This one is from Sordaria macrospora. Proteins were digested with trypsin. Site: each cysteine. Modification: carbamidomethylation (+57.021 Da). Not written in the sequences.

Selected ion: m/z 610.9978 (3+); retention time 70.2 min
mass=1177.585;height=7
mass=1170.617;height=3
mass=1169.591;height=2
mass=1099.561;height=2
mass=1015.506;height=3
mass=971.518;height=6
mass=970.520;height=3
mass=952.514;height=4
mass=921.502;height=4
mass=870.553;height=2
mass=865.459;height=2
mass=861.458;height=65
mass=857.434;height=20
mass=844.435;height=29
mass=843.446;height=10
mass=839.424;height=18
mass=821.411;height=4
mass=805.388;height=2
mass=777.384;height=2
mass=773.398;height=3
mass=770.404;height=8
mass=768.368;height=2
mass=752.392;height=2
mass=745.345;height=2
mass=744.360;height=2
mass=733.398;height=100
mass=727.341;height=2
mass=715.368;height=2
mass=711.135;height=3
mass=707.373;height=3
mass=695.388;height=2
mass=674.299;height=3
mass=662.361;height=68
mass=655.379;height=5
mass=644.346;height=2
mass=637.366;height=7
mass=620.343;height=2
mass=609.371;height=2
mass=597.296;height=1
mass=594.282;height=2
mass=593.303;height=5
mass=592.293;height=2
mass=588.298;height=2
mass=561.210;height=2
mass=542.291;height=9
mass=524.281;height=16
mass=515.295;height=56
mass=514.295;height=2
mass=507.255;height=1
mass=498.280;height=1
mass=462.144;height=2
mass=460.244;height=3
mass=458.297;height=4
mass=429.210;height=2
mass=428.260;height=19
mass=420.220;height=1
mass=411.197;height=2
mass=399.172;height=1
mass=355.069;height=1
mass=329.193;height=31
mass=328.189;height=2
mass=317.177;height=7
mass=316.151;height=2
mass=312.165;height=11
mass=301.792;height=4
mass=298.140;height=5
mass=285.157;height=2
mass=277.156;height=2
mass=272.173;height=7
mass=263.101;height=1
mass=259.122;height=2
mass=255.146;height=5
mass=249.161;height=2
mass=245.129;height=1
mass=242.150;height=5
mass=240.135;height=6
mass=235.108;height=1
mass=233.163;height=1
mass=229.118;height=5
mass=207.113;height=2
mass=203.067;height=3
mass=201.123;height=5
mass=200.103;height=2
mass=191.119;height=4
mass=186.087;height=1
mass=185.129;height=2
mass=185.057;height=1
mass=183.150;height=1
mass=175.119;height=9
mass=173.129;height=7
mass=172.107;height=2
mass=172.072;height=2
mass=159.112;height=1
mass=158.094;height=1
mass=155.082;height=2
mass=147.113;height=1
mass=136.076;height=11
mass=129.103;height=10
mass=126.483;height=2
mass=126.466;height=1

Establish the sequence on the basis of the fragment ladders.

The precursor at m/z 610.9978, charge 3+, has a neutral mass of 1829.972 Da.

y ladder from the C-terminus, baseline water + proton = 19.018:
y1 175.119: +156.101 = R
y2 272.173: +97.054 = P
y3 329.193: +57.020 = G
y4 428.260: +99.067 = V
y5 515.295: +87.035 = S
y6 662.361: +147.066 = F
y7 733.398: +71.037 = A
y8 861.458: +128.060 = Q
The last y ion falls 969.52 short of MH+, which corresponds to a stretch that the mass alone does not identify

With a proton (1.007) as the starting point, the b ladder from the N-terminus reads:
b(n) 429.210: +428.203 = a stretch that the mass alone does not identify
b(n) 542.291: +113.081 = L/I
b(n) 655.379: +113.088 = L/I
b(n) 770.404: +115.025 = D
b(n) 857.434: +87.030 = S
b(n) 970.520: +113.086 = L/I

So far the sequence reads {428.203}LLDSLQAFSVGPR, with masses in place of the unread parts. L is written for L/I.

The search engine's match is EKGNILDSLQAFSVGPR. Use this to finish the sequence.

EKGN weighs 428.202, for the gap of 428.203.
The whole peptide comes to 1829.964 Da, against 1829.972 measured.

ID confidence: firm, 99%
Peak labels:
y7	733.398
y6	662.361
y8	861.458
y5	515.295
y3	329.193
y8-NH3	844.435
b8	857.434
y4	428.260
b8-H2O	839.424
b5-H2O	524.281
y3-NH3	312.165
y8-H2O	843.446
b5	542.291
y1	175.119
b7	770.404
y2	272.173
internal SL-CO	173.129
b6-H2O	637.366
b2-H2O	240.135
y2-NH3	255.146
internal LD	229.118
internal SL	201.123
b3-NH3	298.140
b6	655.379
internal LQ	242.150
b9-H2O	952.514
internal DS	203.067
b9	970.520
internal GNI	285.157
internal LDS	316.151
internal GN	172.072
y6-H2O	644.346
b4	429.210
b7-H2O	752.392
internal FS-CO	207.113
a5	514.295
internal GP	155.082
internal QA	200.103
b4-H2O	411.197
internal QA-CO	172.107
b6 2+	328.189
internal FS	235.108
y1-NH3	158.094
internal DS-H2O	185.057
b8-H2O 2+	420.220